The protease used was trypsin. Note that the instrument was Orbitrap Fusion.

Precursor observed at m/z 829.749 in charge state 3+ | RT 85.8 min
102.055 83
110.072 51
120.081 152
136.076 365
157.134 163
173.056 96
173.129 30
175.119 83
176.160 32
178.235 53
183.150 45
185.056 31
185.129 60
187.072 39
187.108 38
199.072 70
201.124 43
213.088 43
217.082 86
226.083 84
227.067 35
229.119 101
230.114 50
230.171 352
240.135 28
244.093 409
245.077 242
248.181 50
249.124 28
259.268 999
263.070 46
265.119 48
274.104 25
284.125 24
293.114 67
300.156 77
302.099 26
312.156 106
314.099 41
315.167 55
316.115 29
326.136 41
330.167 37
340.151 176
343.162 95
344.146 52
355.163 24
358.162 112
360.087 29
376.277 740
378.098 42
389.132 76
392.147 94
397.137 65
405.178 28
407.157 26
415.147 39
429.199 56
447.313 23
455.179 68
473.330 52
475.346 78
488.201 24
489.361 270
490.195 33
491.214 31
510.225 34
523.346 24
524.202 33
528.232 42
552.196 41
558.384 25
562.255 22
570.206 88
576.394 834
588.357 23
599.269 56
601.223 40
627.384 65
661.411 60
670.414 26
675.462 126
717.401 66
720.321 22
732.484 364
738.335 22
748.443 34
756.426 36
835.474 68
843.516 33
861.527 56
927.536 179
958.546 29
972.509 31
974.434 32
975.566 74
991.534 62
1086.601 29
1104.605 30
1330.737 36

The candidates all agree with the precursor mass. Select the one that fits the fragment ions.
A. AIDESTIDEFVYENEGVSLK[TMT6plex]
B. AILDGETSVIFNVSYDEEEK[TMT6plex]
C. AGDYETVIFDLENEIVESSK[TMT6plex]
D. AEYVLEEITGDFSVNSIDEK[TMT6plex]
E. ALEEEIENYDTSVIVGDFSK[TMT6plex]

Select A (AIDESTIDEFVYENEGVSLK[TMT6plex]). b and y ions with a match: 12 for A, 2 for B, 3 for C, 1 for D and 2 for E.

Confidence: 0.99
Interpreted peaks:
102.055 → Imm-E
120.081 → Imm-F
136.076 → Imm-Y
157.134 → a2+
185.129 → b2+
230.171 → cleaved tag
300.156 → b3+
312.156 → TID-H2O internal
330.167 → TID internal
340.151 → IDE-H2O internal
358.162 → IDE internal
376.277 → y1+
392.147 → DEF internal
407.157 → YEN internal
429.199 → b4+
489.361 → y2+
491.214 → DEFV internal
558.384 → y3-H2O+
576.394 → y3+
599.269 → b6-H2O+
675.462 → y4+
732.484 → y5+
843.516 → y6-H2O+
861.527 → y6+
958.546 → y7-NH3+
974.434 → b9+
975.566 → y7+
1086.601 → y8-H2O+
1104.605 → y8+